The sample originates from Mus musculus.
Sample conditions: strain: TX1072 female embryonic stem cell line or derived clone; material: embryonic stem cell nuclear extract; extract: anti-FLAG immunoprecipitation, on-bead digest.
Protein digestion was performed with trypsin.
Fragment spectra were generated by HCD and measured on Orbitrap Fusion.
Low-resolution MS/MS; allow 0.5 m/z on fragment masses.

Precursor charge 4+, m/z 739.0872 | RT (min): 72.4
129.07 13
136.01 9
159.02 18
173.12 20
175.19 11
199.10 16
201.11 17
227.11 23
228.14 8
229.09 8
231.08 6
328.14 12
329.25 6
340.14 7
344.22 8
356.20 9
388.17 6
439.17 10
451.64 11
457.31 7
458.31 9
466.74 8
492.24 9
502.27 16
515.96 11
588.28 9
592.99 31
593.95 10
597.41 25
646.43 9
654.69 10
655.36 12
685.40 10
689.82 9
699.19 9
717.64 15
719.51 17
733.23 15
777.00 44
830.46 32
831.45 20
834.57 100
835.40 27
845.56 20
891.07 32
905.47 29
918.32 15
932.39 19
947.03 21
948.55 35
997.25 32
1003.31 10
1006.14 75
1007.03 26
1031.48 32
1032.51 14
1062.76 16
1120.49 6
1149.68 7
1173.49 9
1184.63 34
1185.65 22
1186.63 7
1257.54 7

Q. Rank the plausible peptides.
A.
1. IIEPDDFLDDLDDEDYEEDTPKRR | 99%

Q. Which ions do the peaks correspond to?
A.
mz,ion
834.57,y_13^2 or y_20^3
1006.14,y_16^2
777.00,y_12^2
948.55,y_15^2
1184.63,y_19-H2O^2
830.46,b_7
891.07,y_14^2
597.41,y_9^2
227.11,b_2
831.45,b_7+i
719.51,y_11^2
1062.76,y_17^2
199.10,a_2
328.14,a_3
515.96,y_8^2
175.19,y_1
1173.49,b_10
356.20,b_3
136.01,imm(Y)

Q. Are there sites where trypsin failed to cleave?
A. Cleavage did not occur after K22 and R23; the total is 2.

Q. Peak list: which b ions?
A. b2, b3, b7 and b10.

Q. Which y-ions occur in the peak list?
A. y1, y8, y9, y11, y12, y14, y15, y16 and y17.

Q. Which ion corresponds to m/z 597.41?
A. For m/z 597.41, the assignment is y_9^2: the last 9 residues (YEEDTPKRR), charge 2+.